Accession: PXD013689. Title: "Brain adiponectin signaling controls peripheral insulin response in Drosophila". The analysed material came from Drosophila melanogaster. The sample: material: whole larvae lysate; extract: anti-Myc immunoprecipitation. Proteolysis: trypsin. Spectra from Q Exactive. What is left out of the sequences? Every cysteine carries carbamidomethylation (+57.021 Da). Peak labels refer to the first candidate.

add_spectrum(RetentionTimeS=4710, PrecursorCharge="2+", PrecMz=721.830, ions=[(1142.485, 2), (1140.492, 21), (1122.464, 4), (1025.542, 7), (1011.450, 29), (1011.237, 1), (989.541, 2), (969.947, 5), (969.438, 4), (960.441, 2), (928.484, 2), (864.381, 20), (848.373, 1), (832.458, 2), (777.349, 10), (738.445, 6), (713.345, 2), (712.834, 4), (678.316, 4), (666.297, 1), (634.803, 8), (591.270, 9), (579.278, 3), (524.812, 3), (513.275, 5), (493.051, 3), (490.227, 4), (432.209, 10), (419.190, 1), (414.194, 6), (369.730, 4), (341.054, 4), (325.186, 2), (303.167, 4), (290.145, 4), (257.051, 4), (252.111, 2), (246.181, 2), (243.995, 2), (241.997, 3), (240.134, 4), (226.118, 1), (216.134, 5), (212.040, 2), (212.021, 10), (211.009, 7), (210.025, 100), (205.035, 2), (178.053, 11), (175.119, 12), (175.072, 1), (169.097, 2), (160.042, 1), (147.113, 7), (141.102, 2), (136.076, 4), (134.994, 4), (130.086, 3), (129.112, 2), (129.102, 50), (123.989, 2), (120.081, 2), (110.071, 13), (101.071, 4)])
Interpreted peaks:
ion	m/z
y1	175.119
y2	290.145
y3	419.190
y4	490.227
y5	591.270
y6	777.349
y7	864.381
y8	1011.450
y9	1140.492
y10 2+	634.803
y11 2+	678.316
b2	175.072
b3	303.167
b4	432.209
b5	579.278
b4-H2O	414.194
precursor-H2O 2+	712.834
Imm-F	120.081
Top candidate: SSKEFSWTAEDR, firm, 99%
Mods: none | Elemental formula: C62H91N17O23 | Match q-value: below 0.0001 | From protein: Larval serum protein 1 gamma chain (Lsp1gamma, P11997) | Residues: 624-635 | Observed mass: 1441.645 Da